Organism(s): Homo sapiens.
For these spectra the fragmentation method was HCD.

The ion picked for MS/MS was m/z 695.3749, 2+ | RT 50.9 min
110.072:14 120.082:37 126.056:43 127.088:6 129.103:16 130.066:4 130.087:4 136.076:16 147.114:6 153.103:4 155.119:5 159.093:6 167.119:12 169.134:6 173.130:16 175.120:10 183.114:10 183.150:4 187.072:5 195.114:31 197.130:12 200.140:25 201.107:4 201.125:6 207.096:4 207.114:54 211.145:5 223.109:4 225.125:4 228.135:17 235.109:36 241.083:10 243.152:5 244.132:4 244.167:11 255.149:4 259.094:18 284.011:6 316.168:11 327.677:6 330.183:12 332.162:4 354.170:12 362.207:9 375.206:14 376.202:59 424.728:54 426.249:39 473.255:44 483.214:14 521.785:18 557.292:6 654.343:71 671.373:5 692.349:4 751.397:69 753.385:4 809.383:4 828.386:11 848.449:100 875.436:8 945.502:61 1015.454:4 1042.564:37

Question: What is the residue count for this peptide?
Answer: The peptide is 13 residues long.

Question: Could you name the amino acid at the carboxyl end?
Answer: Arginine, i.e. R.

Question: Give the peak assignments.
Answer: 175.12 is y1 +R, 426.25 is y4 +PGP, 557.29 is y5 +M, 654.34 is y6 +P, 327.68 is y6++, 751.40 is y7 +P, 376.20 is y7++, 848.45 is y8 +P, 424.73 is y8++, 945.50 is y9 +P, 473.26 is y9++, 1042.56 is y10 +P, 521.79 is y10++, 235.11 is b2 +SF, 255.15 is y2-NH3, 330.18 is b3-H2O, 207.11 is a2, 167.12 is PP-CO internal, 183.15 is LP-CO internal, 195.11 is PP internal, 211.15 is LP internal, 120.08 is imm. F

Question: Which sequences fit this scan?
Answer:
* SFLPPPPPMPGPR - 99%

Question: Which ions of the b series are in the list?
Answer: b2.

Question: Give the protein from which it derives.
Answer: Survival motor neuron protein (SMN1, Q16637), residues 192 to 204.

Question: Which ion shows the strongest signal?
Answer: The identity of the m/z 848.449 peak is y8: the last 8 residues (PPPMPGPR), charge 1+.